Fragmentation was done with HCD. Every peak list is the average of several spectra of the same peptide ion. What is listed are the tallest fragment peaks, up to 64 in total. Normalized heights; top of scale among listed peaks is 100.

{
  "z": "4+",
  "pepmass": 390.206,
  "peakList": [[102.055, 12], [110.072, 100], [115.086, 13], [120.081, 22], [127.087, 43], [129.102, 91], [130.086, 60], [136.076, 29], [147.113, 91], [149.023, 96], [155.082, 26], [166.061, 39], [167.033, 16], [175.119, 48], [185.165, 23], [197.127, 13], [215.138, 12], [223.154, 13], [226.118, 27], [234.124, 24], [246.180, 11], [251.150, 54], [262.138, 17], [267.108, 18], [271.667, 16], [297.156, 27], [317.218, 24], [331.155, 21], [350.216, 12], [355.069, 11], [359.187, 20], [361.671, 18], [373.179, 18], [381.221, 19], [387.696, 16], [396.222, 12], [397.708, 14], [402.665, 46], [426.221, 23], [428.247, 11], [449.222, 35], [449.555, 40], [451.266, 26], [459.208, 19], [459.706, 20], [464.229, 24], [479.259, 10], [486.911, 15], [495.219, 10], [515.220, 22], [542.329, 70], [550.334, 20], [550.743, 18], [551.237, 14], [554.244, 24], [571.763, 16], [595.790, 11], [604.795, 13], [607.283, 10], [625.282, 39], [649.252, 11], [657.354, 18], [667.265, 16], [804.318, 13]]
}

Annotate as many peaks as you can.
147.113,y1 +K
246.180,y2 +V
317.218,y3 +A
542.329,y5 +PQ
271.667,y5(2+)
657.354,y6 +D
397.708,y7(2+) +H
426.221,y8(2+) +G
604.795,y11(2+) +EID
449.222,y12(3+) +H
486.911,y13(3+) +I
350.216,b3 +VIH
479.259,b4 +E
129.102,y1-H2O
130.086,y1-NH3
428.247,y4-NH3
595.790,y11-H2O(2+)
185.165,a2
451.266,a4
297.156,internal PQA
396.222,internal PQAV
495.219,internal HEID
102.055,E immonium
110.072,H immonium
449.555,y12(3+) isotope

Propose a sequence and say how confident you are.
VIHEIDGHDPQAVK - 99%

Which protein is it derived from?
Transketolase 2 (tktB, P33570), residues 211 to 224.